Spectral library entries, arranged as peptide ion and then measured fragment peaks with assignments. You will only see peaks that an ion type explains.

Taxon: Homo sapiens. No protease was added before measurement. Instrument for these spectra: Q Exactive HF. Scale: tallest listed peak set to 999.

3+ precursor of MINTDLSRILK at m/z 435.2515
m/z: 104.053 Int.: 811 = immonium M
m/z: 129.102 Int.: 790 = y1-H2O
m/z: 130.086 Int.: 280 = y1-NH3
m/z: 147.113 Int.: 287 = y1
m/z: 217.136 Int.: 999 = a2
m/z: 245.130 Int.: 67 = b2
m/z: 260.197 Int.: 138 = y2
m/z: 530.307 Int.: 94 = y9²⁺
m/z: 616.413 Int.: 230 = y5
m/z: 688.344 Int.: 71 = b6
m/z: 729.492 Int.: 130 = y6
m/z: 844.532 Int.: 220 = y7
m/z: 945.559 Int.: 111 = y8
ID confidence: 99%